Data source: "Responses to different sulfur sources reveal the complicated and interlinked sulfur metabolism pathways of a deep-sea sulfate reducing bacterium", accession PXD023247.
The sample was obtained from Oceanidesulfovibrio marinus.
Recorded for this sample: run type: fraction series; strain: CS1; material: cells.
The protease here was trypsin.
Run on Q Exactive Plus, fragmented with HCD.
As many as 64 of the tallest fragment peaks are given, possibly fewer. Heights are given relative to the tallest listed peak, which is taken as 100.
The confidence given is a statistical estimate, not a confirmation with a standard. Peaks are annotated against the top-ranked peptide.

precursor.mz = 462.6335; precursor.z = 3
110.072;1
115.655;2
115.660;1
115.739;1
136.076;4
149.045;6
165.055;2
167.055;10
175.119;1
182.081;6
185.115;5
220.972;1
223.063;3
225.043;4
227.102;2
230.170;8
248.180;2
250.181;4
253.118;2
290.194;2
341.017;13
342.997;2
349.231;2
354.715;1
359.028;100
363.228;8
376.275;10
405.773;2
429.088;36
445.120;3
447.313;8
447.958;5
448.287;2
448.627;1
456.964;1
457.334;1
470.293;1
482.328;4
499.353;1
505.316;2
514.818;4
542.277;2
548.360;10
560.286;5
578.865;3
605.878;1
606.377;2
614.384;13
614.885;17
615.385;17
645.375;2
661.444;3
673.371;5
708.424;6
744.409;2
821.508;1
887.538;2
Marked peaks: 376.275 y1; 447.313 y2; 548.360 y3; 661.444 y4; 887.538 y6; 499.353 b2; 250.181 b2^2; 363.228 b4^2; 470.293 b6^2; 482.328 b2-NH3; 290.194 b3-NH3^2; 708.424 b4-NH3; 354.715 b4-NH3^2; 821.508 b5-NH3; 230.170 tag ion
Peptide call: [+229.1629]-LRPEITAK[+229.1629] (confident)
Modifications: a TMT 6/10/11-plex tag on the N-terminus and a TMT 6/10/11-plex tag on K8; Formula: C57[13C]8H114N14[15N]2O16; Precursor error: -1.5 ppm; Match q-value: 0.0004; Source protein: 3-isopropylmalate dehydrogenase (leuB, A0A6P1ZGP7); Position in protein: 120-127; Organism: Oceanidesulfovibrio marinus; Neutral mass: 1384.879 Da; Stretches of unproven order: L1-R2, P3-E4